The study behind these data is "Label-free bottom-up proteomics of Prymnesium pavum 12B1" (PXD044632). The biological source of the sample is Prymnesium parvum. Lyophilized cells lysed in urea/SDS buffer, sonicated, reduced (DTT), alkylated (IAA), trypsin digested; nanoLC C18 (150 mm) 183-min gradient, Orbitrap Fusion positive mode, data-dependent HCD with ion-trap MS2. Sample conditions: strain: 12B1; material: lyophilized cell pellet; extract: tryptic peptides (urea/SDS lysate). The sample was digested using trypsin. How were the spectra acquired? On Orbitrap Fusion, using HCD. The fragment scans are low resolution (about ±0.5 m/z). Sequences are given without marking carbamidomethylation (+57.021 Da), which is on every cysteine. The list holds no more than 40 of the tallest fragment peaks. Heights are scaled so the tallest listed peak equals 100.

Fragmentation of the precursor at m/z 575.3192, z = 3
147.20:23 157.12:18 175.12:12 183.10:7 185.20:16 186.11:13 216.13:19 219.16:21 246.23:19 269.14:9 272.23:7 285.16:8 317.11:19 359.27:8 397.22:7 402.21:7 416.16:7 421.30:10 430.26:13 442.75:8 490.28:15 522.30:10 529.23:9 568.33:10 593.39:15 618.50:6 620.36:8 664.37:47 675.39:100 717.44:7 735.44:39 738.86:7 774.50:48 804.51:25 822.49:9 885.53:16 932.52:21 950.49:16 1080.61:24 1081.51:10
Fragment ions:
y6	675.39
y7	774.50
b7	664.37
b8	735.44
b9-H2O	804.51
y1	147.20
b10-H2O	932.52
y2	246.23
a2	157.12
b2	185.20
b10	950.49
y8-NH3	885.53
y4	490.28
b6	593.39
b5	522.30
b4	421.30
b9	822.49
y3	359.27
b8-H2O	717.44
y5	618.50
Interpretation: AIVHTAAASQVGQMLVK, probability 99%
Mods: none | Formula: C75H130N22O22S | Backbone bonds with an ion: 14 of 16 | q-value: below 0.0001 | Taxon: Prymnesium parvum | Precursor neutral mass: 1722.936 Da